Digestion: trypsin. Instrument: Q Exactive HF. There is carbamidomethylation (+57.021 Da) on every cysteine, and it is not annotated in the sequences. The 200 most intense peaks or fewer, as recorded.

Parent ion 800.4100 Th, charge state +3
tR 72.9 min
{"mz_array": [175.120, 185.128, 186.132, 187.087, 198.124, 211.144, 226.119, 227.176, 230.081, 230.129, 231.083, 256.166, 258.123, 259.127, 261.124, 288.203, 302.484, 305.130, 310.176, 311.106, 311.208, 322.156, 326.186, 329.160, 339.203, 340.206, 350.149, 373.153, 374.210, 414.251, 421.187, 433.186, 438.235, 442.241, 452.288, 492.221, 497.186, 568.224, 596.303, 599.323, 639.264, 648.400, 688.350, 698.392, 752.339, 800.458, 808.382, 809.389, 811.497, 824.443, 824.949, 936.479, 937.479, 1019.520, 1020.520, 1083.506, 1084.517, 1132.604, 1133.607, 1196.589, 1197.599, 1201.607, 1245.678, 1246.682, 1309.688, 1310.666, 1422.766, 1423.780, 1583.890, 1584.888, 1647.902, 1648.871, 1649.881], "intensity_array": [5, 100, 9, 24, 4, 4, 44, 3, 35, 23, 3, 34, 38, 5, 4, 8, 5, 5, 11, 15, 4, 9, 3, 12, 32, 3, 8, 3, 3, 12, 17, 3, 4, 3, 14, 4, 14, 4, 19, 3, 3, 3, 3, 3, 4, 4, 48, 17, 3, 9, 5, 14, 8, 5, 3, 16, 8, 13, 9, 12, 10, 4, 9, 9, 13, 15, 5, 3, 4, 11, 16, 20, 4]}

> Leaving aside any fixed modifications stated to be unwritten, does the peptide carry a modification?
Yes. Reportable: oxidation on M6 and oxidation on M12.

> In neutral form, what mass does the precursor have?
In daltons, 2398.208, from (m/z − 1.00728) × 3.

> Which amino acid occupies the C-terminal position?
K = lysine.

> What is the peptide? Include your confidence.
IAAWYM[Oxidation]PQIILM[Oxidation]KPDGTQYK (prob. 0.99)

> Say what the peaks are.
185.128: b2, 186.132: b2 isotope, 198.124: int PQ-CO, 226.119: int PQ, 227.176: int II, 230.129: int AW-CO, 256.166: b3, 258.123: int AW, 259.127: int AW isotope, 261.124: int LM[Oxidation], 310.176: y2, 311.106: int YM[Oxidation], 322.156: int WY-CO, 329.160: int AAW, 339.203: int PQI, 340.206: int PQI isotope, 350.149: int WY, 373.153: int M[Oxidation]PQ, 374.210: int ILM[Oxidation], 414.251: a4, 421.187: int AWY, 438.235: y3, 442.241: b4, 452.288: int PQII, 492.221: int AAWY, 497.186: int WYM[Oxidation], 568.224: int AWYM[Oxidation], 596.303: y5, 688.350: b6-CH4SO, 752.339: b6, 808.382: y7, 809.389: y7 isotope, 824.443: y14++, 824.949: y14++ isotope, 936.479: y8, 937.479: y8 isotope, 1019.520: y9-CH4SO, 1020.520: y9-CH4SO isotope, 1083.506: y9, 1084.517: y9 isotope, 1132.604: y10-CH4SO, 1133.607: y10-CH4SO isotope, 1196.589: y10, 1197.599: y10 isotope, 1245.678: y11-CH4SO, 1246.682: y11-CH4SO isotope, 1309.688: y11, 1422.766: y12, 1423.780: y12 isotope

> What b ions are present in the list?
b2, b3, b4 and b6.

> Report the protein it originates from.
ABC transporter family substrate-binding protein (NMQ05_07820, A0ACD4BA27, Microbacterium maritypicum), residues 86 to 105; it is shared, with other genes numbering 2.

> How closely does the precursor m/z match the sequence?
+0.7 ppm, based on a calculated m/z of 800.4094.